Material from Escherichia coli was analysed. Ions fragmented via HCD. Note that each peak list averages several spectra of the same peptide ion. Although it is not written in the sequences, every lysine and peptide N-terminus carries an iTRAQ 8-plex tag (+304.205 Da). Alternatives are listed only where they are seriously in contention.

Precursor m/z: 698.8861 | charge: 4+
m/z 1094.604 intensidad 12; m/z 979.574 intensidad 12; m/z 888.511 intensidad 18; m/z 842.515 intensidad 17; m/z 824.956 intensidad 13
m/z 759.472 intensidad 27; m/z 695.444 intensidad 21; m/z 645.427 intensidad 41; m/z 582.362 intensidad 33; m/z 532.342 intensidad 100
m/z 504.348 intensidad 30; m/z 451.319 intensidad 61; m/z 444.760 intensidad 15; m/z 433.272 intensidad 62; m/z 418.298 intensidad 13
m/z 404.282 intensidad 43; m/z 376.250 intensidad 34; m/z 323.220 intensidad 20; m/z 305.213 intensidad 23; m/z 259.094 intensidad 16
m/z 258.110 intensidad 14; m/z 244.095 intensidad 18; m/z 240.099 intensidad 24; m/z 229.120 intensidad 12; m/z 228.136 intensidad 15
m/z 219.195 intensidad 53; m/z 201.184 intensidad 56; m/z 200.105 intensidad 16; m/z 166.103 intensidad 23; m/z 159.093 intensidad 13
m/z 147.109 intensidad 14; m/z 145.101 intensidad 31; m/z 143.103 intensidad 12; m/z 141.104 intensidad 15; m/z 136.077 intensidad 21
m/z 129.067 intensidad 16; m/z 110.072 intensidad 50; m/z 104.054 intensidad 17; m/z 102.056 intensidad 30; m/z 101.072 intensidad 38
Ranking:
1) AGVLNEQQAQELIDHFIMK (99%)
Molecular formula: C110[13C]14H202N32[15N]2O36S; Theoretical neutral mass: 2791.5152 Da; Source protein: PFL-like enzyme TdcE (tdcE, P42632); Position in protein: 298-316; Taxon: Escherichia coli
Fragment ions:
m/z 1094.604 intensidad 12 [y6]; m/z 979.574 intensidad 12 [y5]; m/z 888.511 intensidad 18 [b6]; m/z 842.515 intensidad 17 [y4]; m/z 824.956 intensidad 13 [y11²⁺]
m/z 759.472 intensidad 27 [b5]; m/z 695.444 intensidad 21 [y3]; m/z 645.427 intensidad 41 [b4]; m/z 582.362 intensidad 33 [y2]; m/z 532.342 intensidad 100 [b3]
m/z 504.348 intensidad 30 [a3]; m/z 451.319 intensidad 61 [y1]; m/z 444.760 intensidad 15 [?]; m/z 433.272 intensidad 62 [b2]; m/z 418.298 intensidad 13 [?]
m/z 404.282 intensidad 43 [?]; m/z 376.250 intensidad 34 [b1]; m/z 323.220 intensidad 20 [?]; m/z 305.213 intensidad 23 [tag ion]; m/z 259.094 intensidad 16 [?]
m/z 258.110 intensidad 14 [int. EQ]; m/z 244.095 intensidad 18 [int. NE]; m/z 240.099 intensidad 24 [int. EQ-H2O]; m/z 229.120 intensidad 12 [int. ID]; m/z 228.136 intensidad 15 [int. LN]
m/z 219.195 intensidad 53 [?]; m/z 201.184 intensidad 56 [?]; m/z 200.105 intensidad 16 [int. QA]; m/z 166.103 intensidad 23 [?]; m/z 159.093 intensidad 13 [?]
m/z 147.109 intensidad 14 [?]; m/z 145.101 intensidad 31 [?]; m/z 143.103 intensidad 12 [?]; m/z 141.104 intensidad 15 [?]; m/z 136.077 intensidad 21 [?]
m/z 129.067 intensidad 16 [?]; m/z 110.072 intensidad 50 [immonium H]; m/z 104.054 intensidad 17 [immonium M]; m/z 102.056 intensidad 30 [immonium E]; m/z 101.072 intensidad 38 [immonium Q]